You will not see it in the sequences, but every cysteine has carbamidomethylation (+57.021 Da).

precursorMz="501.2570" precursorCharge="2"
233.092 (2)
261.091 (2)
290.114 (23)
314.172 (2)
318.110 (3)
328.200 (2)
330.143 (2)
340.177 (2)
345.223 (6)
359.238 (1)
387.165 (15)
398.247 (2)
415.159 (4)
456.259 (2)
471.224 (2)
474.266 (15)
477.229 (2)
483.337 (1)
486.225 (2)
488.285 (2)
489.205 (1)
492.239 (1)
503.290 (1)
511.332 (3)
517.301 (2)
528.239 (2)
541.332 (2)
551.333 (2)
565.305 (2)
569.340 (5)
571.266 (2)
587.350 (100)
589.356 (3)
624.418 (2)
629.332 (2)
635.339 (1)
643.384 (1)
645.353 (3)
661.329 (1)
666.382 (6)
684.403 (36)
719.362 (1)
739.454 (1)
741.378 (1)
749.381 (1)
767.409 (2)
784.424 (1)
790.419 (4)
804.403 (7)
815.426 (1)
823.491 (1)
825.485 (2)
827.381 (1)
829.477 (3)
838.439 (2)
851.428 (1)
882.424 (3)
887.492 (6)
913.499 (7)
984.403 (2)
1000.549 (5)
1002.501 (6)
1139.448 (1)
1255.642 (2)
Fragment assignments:
* 345.223 = y3 +AVR
* 474.266 = y4 +E
* 587.350 = y5 +L
* 684.403 = y6 +P
* 318.110 = b3 +GD[Dehydrated]Y
* 415.159 = b4 +P
* 528.239 = b5 +L
* 827.381 = b8 +EAV
* 328.200 = y3-NH3
* 456.259 = y4-H2O
* 569.340 = y5-H2O
* 666.382 = y6-H2O
* 290.114 = a3
* 387.165 = a4
* 314.172 = internal-LEA
* 471.224 = internal-D[Dehydrated]YPL
Proposed peptide: GD[Dehydrated]YPLEAVR
P(correct): 85%
Other candidates: something else (prob. 15%)
PTMs: dehydration on D2
Formula: C45H68N12O14
Monoisotopic mass: 1000.4978 Da
Error: +1.6 ppm
Bond coverage: 5 of 8
Organism: Mus musculus
Neutral mass: 1000.499 Da
Order taken from the database: G1-Y3, A7-V8

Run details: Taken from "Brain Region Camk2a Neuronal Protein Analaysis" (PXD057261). Sample: Mus musculus. Recorded for this sample: extract: BONCAT-labelled protein enrichment (DBCO beads). Proteolysis was carried out with trypsin. Which instrument? timsTOF Pro.